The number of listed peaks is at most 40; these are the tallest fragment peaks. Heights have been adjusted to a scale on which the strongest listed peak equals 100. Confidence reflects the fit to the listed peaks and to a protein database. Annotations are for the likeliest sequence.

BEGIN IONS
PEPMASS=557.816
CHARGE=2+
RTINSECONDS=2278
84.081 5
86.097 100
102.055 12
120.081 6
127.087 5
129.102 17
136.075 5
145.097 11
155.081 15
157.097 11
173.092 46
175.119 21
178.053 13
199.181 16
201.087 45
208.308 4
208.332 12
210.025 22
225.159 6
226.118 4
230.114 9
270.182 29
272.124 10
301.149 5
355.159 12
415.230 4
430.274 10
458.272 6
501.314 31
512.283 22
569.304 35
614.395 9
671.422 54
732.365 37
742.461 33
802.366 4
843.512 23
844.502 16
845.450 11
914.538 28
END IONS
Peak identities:
175.119,y1 +R
430.274,y4 +ALA
501.314,y5 +A
614.395,y6 +L
671.422,y7 +G
742.461,y8 +A
843.512,y9 +T
914.538,y10 +A
201.087,b2 +AE
272.124,b3 +A
355.159,b4-H2O
173.092,a2
230.114,internal TAG
301.149,internal ATAG
86.097,immonium L/I
102.055,immonium E
What it could be:
#1 AEATAGLAALAR	99%
Elemental formula: C47H83N15O16
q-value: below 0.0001
Protein's organism: Amycolatopsis mediterranei
Observed mass: 1113.617 Da
Order not fixed by the main ion series: A1-E2, A9-A11

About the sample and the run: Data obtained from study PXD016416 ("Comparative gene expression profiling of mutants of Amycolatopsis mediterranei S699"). The sample comes from Amycolatopsis mediterranei S699. The sample: material: cells. Proteins were digested with trypsin. MS/MS acquired on Q Exactive.